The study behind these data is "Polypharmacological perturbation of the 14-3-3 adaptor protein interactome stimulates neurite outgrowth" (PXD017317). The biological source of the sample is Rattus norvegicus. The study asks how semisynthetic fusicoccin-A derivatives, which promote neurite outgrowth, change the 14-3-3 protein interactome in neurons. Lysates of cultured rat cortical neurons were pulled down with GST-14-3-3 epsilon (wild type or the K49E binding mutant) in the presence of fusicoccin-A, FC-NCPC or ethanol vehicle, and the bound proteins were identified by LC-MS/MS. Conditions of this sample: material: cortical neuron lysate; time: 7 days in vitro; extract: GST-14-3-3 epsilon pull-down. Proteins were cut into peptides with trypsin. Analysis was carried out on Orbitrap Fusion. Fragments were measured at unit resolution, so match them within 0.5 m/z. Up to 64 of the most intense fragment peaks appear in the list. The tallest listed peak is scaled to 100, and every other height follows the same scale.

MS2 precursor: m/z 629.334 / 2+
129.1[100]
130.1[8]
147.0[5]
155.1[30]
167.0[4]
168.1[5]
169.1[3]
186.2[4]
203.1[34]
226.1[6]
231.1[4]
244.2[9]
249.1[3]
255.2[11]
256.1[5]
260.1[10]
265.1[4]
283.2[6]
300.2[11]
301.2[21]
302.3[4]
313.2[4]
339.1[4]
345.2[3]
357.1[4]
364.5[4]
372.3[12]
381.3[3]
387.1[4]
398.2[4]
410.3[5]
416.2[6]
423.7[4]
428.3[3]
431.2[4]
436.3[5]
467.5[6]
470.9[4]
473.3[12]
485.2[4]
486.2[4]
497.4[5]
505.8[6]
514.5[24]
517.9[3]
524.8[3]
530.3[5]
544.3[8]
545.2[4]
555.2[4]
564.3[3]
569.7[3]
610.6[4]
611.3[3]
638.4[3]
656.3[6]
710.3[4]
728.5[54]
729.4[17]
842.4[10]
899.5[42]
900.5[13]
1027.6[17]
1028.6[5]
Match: VMKGNPSATAGPK
Conf.: almost certain
Other possibilities: none close
Chemical formula: C53H92N16O17S | Theoretical neutral mass: 1256.6547 Da | Share of listed intensity explained: 66% | From protein: Neuronal migration protein doublecortin (Dcx, Q9ESI7) | Position in protein: 273-285 | Protein's organism: Rattus norvegicus | Observed mass: 1256.653 Da
Identified fragments:
147.0,y_1
244.2,y_2
301.2,y_3
372.3,y_4
473.3,y_5
544.3,y_6
728.5,y_8
842.4,y_9
899.5,y_10
1027.6,y_11
514.5,y_11(2+)
231.1,b_2
416.2,b_4
530.3,b_5
129.1,y_1-H2O
226.1,y_2-H2O
283.2,y_3-H2O
398.2,b_4-H2O
203.1,a_2
729.4,y_8+i
900.5,y_10+i
1028.6,y_11+i